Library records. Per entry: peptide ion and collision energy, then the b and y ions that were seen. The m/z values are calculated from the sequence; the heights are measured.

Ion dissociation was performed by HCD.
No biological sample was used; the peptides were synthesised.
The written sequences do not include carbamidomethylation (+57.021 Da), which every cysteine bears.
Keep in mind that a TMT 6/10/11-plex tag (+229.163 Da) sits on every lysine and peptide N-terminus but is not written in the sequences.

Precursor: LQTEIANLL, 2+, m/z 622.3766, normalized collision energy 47
132.102 3 y1
245.186 5 y2
343.254 28 b1
471.313 36 b2
572.361 28 b3
701.403 100 b4
814.487 22 b5
885.524 10 b6
999.567 3 b7

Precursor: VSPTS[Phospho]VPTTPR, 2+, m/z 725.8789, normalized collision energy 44
175.119 46 y1
272.172 62 y2
329.239 100 b1
373.219 11 y3
416.271 92 b2
474.267 5 y4
571.320 42 y5
614.371 6 b4
670.388 14 y6

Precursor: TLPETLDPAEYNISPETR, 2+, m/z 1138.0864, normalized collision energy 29
175.119 4 y1
276.167 11 y2
331.218 30 b1
444.302 55 b2
502.262 8 y4
589.294 6 y5
590.286 1 y10++
670.397 9 b4
702.378 2 y6
771.445 7 b5
816.421 3 y7
884.529 7 b6
916.439 2 y16++
972.981 1 y17++
979.484 10 y8
999.556 72 b7
1108.527 2 y9
1167.646 2 b9
1179.564 1 y10
1276.617 100 y11
1296.688 5 b10
1391.644 8 y12
1459.752 1 b11
1504.728 3 y13
1573.795 2 b12
1605.776 4 y14
1686.879 2 b13
1734.818 2 y15
1773.911 2 b14
1831.871 22 y16
1944.955 3 y17

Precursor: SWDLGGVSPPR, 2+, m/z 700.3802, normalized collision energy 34
272.172 5 y2
317.202 38 b1
369.224 34 y3
456.257 11 y4
503.282 9 b2
555.325 3 y5
612.346 5 y6
618.308 100 b3
669.368 19 y7
731.393 14 b4
782.452 81 y8
788.414 10 b5
845.435 28 b6
897.479 14 y9
944.504 19 b7
1031.536 27 b8
1083.558 10 y10
1225.641 4 b10

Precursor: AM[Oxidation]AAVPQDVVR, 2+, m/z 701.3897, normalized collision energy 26
175.119 48 y1
274.187 5 y2
301.207 35 b1
373.256 93 y3
448.243 12 b2
488.283 4 y4
519.280 9 b3
590.317 22 b4
689.385 100 b5
713.394 62 y6
812.462 16 y7
883.500 16 y8
914.497 5 b7
954.537 27 y9
1029.524 50 b8
1101.572 20 y10
1128.592 12 b9
1227.661 19 b10

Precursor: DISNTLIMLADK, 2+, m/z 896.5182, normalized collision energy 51
345.197 100 b1
376.276 20 y1
458.281 19 b2
491.303 4 y2
545.313 18 b3
562.340 4 y3
659.356 28 b4
675.424 2 y4
760.404 18 b5
873.488 6 b6
986.572 1 b7